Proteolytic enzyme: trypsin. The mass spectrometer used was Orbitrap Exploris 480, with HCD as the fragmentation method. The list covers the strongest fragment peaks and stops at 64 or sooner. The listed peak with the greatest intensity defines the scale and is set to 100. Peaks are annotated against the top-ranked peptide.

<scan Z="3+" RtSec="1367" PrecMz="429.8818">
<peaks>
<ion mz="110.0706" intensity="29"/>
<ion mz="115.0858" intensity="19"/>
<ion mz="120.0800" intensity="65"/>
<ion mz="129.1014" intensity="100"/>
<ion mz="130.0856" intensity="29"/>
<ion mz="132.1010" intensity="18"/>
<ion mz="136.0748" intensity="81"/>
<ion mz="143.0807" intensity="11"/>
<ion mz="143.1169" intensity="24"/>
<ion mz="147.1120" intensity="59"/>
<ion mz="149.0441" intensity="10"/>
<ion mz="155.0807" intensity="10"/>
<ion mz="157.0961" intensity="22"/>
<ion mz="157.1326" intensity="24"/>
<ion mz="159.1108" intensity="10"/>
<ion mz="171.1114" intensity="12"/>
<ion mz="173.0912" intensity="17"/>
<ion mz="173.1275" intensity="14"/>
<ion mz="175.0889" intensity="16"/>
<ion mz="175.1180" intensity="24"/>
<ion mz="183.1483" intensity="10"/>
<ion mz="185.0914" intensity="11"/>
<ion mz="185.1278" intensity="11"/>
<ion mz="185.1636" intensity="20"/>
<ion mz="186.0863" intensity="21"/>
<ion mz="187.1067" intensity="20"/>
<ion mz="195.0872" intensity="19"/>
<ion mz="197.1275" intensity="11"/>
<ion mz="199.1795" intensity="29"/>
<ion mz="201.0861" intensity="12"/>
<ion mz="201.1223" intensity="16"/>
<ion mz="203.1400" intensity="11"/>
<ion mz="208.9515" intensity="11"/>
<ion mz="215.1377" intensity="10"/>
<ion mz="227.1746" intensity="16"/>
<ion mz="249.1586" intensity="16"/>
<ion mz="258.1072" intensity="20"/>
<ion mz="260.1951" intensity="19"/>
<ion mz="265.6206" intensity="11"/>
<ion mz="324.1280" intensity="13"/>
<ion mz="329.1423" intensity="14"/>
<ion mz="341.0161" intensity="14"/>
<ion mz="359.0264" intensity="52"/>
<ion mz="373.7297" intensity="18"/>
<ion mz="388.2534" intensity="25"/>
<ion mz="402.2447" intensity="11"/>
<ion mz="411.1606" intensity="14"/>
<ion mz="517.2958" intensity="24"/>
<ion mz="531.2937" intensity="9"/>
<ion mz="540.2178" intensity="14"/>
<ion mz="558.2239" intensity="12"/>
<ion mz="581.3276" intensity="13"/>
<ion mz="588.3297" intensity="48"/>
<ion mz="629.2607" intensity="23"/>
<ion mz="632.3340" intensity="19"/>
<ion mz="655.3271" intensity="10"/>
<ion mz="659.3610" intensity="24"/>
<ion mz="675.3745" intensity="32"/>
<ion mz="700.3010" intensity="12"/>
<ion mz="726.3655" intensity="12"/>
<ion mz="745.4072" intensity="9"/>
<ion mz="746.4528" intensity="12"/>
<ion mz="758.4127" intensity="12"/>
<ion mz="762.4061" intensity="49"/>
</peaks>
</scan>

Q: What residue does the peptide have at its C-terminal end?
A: Residue: lysine (K).

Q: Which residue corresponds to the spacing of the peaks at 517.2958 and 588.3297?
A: Here the gap is 71.0339, a match for alanine (A) with its residue mass of 71.0371.

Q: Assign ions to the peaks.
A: 147.1120 [y1+ +K] | 260.1951 [y2+ +I] | 388.2534 [y4+ +GA] | 517.2958 [y5+ +E] | 588.3297 [y6+ +A] | 659.3610 [y7+ +A] | 195.0872 [b2+ +GH] | 324.1280 [b3+ +E] | 411.1606 [b4+ +S] | 558.2239 [b5+ +F] | 629.2607 [b6+ +A] | 700.3010 [b7+ +A] | 129.1014 [y1-H2O+] | 130.0856 [y1-NH3+] | 540.2178 [b5-H2O+] | 258.1072 [internal AEG] | 329.1423 [internal AAEG] | 110.0706 [immonium H] | 120.0800 [immonium F]

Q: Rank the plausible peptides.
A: GHESFAAAEGAIK
Estimated probability: 0.99

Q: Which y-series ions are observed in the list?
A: y1, y2, y4, y5, y6 and y7.

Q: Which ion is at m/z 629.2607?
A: The identity of the m/z 629.2607 peak is b6+: the first 6 residues (GHESFA), charge 1+.

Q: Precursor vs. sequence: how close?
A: The theoretical m/z is 429.8824, which gives an error of -1.5 ppm.